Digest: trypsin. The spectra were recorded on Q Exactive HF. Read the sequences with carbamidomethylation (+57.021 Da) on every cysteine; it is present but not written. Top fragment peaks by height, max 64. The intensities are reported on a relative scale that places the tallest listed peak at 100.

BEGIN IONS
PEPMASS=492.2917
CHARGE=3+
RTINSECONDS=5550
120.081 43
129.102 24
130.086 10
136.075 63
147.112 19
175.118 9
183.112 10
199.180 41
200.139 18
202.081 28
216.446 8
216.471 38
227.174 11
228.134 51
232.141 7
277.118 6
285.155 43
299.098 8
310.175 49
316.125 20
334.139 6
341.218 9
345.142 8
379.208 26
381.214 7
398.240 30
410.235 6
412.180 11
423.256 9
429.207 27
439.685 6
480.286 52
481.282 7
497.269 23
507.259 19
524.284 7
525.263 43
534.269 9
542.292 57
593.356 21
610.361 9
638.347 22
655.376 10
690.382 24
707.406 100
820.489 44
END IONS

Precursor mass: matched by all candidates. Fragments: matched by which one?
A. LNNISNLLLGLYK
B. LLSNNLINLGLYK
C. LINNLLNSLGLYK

Answer: B
Ion matches (b and y): 7 for A, 10 for B and 7 for C.

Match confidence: very strong
Assignments: y1-H2O = 129.10, y1-NH3 = 130.09, immonium Y = 136.08, y1 = 147.11, a2 = 199.18, int NL-CO = 200.14, int SN = 202.08, b2 = 227.17, int NL = 228.13, int NLG = 285.16, y2 = 310.18, int SNN = 316.13, int NLI = 341.22, int INLG = 398.24, b4-H2O = 410.24, y3 = 423.26, int LSNN = 429.21, y4 = 480.29, b5-H2O = 524.28, b5-NH3 = 525.26, b5 = 542.29, y5 = 593.36, b6-NH3 = 638.35, b6 = 655.38, y6-NH3 = 690.38, y6 = 707.41, y7 = 820.49